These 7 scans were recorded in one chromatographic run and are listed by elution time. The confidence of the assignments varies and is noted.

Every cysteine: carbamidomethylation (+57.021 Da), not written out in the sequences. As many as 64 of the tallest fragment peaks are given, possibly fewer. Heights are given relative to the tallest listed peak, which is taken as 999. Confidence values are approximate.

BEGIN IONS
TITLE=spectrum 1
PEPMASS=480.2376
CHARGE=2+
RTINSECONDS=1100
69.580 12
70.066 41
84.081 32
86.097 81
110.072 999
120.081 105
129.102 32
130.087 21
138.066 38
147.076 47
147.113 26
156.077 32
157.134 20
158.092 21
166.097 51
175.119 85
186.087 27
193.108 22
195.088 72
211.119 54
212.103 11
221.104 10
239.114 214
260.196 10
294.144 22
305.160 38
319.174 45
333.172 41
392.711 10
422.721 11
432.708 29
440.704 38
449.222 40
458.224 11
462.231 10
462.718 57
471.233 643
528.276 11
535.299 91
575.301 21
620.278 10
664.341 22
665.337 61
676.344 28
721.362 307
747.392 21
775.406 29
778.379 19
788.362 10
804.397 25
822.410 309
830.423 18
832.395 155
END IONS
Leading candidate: HTGEGGVFR, almost certain
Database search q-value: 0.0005
Assignments:
- immonium H, 110.072
- immonium F, 120.081
- y1-17, 158.092
- y1, 175.119
- a2, 211.119
- b2-18, 221.104
- b2, 239.114
- y2-17, 305.160
- parent-18(2+), 471.233
- y5, 535.299
- b7-18, 620.278
- y6, 664.341
- y7, 721.362
- y8-18, 804.397
- y8, 822.410

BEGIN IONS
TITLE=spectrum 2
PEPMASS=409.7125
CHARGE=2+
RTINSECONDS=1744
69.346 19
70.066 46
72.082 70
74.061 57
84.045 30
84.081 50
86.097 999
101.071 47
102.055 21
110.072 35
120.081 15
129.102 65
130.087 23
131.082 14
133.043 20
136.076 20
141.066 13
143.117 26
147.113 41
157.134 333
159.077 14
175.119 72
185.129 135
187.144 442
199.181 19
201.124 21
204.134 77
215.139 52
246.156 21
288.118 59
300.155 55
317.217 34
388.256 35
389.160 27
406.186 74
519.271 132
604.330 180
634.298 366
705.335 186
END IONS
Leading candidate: LADLCAR, more likely than not; or IADLCAR, less likely
Assignments for the first candidate:
- immonium L/I, 86.097
- immonium C(cam), 133.043
- a2, 157.134
- y1, 175.119
- b2, 185.129
- y2, 246.156
- b3, 300.155
- y3-17, 389.160
- y3, 406.186
- y4, 519.271
- y5, 634.298
- y6, 705.335

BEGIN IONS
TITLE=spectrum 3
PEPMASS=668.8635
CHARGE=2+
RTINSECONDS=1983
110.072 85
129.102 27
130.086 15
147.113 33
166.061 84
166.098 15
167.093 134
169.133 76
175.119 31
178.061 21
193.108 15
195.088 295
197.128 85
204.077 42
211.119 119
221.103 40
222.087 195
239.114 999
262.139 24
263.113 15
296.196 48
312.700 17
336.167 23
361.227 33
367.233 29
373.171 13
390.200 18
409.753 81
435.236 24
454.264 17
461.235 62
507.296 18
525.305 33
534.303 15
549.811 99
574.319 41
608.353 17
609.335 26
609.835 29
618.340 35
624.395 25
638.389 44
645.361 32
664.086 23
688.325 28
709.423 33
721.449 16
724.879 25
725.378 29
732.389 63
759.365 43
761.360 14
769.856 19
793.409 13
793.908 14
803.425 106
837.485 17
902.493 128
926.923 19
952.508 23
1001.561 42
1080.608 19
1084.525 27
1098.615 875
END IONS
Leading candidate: THPVVASALAQDK, almost certain
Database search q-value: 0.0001
Assignments:
- immonium H, 110.072
- y1-18, 129.102
- y1-17, 130.086
- y1, 147.113
- int(PV-28), 169.133
- int(PV), 197.128
- a2, 211.119
- b2-18, 221.103
- b2, 239.114
- y2, 262.139
- int(PVV), 296.196
- b3, 336.167
- int(PVVA), 367.233
- y3-17, 373.171
- y3, 390.200
- b4, 435.236
- int(PVVAS), 454.264
- y4, 461.235
- int(PVVASA), 525.305
- b5, 534.303
- y11(2+), 549.811
- y5, 574.319
- y12-18(2+), 609.335
- y12-18(2+)+i, 609.835
- y12(2+), 618.340
- y6, 645.361
- y7, 732.389
- y8, 803.425
- y9, 902.493
- y10, 1001.561
- y11-18, 1080.608
- y11, 1098.615

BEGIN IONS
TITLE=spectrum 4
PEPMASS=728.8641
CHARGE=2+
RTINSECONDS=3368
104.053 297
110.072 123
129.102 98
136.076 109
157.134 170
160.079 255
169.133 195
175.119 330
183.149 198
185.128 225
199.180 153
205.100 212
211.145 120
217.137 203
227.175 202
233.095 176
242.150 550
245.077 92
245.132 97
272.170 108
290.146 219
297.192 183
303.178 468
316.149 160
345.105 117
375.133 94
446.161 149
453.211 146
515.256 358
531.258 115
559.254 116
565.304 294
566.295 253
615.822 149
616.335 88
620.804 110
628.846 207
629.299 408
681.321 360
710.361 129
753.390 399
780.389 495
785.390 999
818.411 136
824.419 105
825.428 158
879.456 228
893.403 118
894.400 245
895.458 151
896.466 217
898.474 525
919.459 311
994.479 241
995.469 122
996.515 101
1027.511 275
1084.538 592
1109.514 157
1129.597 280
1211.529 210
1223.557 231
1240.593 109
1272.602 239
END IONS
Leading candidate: IAGMGEIGVNPDQR, almost certain
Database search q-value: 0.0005
Assignments:
- immonium M, 104.053
- a2, 157.134
- y1, 175.119
- b2, 185.128
- b3, 242.150
- y2, 303.178
- int(GMGE), 375.133
- y4, 515.256
- a6, 531.258
- b6, 559.254
- y5, 629.299
- y6-18, 710.361
- y7, 785.390
- y8, 898.474
- y9, 1027.511
- y10, 1084.538
- y12, 1272.602

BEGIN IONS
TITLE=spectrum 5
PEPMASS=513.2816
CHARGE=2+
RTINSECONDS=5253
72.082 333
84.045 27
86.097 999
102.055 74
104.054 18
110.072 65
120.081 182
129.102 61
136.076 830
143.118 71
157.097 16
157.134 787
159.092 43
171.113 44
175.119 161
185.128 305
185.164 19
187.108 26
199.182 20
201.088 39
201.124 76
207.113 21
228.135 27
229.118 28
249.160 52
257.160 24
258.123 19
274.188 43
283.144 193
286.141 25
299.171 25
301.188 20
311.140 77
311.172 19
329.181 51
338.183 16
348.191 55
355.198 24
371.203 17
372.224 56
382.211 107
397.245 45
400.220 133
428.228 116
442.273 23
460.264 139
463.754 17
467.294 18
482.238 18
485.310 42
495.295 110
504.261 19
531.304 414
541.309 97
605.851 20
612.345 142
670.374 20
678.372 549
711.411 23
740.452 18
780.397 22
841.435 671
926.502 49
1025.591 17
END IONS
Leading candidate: ALYFAWVR, almost certain
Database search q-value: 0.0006
Assignments:
- immonium V, 72.082
- immonium L/I, 86.097
- immonium F, 120.081
- immonium Y, 136.076
- a2, 157.134
- immonium W, 159.092
- y1, 175.119
- b2, 185.128
- y2-17, 257.160
- int(AW), 258.123
- y2, 274.188
- int(YF-28), 283.144
- int(YF), 311.140
- b3, 348.191
- y3, 460.264
- int(FAWV), 504.261
- y4, 531.304
- y5, 678.372
- y6, 841.435

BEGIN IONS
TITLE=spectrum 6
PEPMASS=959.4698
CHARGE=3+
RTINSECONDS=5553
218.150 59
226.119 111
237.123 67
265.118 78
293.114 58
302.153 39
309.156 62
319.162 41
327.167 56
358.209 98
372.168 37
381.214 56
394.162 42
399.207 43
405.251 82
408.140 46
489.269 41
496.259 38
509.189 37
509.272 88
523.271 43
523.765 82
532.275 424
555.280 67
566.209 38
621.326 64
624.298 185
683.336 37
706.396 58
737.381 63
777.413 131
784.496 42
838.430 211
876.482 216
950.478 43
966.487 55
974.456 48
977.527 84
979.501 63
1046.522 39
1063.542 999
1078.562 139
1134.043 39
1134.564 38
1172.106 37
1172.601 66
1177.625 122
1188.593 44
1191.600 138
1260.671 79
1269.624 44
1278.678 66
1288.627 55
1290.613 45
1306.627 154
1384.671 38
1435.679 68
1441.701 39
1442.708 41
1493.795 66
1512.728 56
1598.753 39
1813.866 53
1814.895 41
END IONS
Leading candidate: IGMPPPLSEGVVTYEDGAPQTIDQYAK, almost certain
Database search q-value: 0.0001
Assignments:
- y2, 218.150
- int(PQ), 226.119
- int(TY-28), 237.123
- int(TY), 265.118
- int(YE), 293.114
- b3, 302.153
- int(PQT-18), 309.156
- int(PQT), 327.167
- y3, 381.214
- int(TYE), 394.162
- b4, 399.207
- int(PPPL), 405.251
- int(YED), 408.140
- b5, 496.259
- int(TYED), 509.189
- y4, 509.272
- y9-18(2+), 523.271
- y9-17(2+), 523.765
- y9(2+), 532.275
- int(PQTID), 555.280
- int(PPPLSE), 621.326
- y5, 624.298
- int(PQTIDQ), 683.336
- b7, 706.396
- y6, 737.381
- y7, 838.430
- y8, 966.487
- b10, 979.501
- y9-17, 1046.522
- y9, 1063.542
- b11, 1078.562
- y21-17(2+), 1134.043
- b12, 1177.625
- y11, 1191.600
- b13-18, 1260.671
- b13, 1278.678
- y12-18, 1288.627
- y12, 1306.627
- y13, 1435.679
- b18, 1813.866

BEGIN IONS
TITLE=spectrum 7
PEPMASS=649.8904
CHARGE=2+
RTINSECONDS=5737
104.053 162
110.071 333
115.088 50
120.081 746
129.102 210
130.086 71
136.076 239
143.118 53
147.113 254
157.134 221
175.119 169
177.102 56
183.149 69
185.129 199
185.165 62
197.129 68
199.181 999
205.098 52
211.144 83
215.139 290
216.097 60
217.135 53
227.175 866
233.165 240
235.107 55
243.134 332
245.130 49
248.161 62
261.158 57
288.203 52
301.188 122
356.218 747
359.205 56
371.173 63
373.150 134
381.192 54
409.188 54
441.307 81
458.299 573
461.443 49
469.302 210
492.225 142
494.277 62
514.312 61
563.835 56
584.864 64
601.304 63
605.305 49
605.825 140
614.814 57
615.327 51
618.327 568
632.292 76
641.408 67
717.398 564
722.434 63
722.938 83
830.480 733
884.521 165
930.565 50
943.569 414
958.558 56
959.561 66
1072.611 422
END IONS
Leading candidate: LLEILVCPLTK, almost certain
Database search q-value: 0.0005
Assignments:
- y1-18, 129.102
- y1-17, 130.086
- y1, 147.113
- int(PL-28), 183.149
- int(LT-18), 197.129
- a2, 199.181
- int(PL), 211.144
- int(LT), 215.139
- b2, 227.175
- int(LE), 243.134
- y2, 248.161
- b3, 356.218
- y6(2+), 359.205
- int(CPL), 371.173
- a4, 441.307
- y4, 458.299
- b4, 469.302
- y5-17, 601.304
- y5, 618.327
- y6, 717.398
- y7, 830.480
- y8, 943.569
- y9, 1072.611

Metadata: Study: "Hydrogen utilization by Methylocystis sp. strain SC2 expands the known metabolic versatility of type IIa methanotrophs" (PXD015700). Sample origin: Methylocystis hydrogenophila. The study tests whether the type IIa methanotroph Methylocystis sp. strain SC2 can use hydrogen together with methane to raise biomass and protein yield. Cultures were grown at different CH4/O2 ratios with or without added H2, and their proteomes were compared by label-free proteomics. The sample: strain: SC2; material: cells. Digest: trypsin. Acquisition instrument: Q Exactive.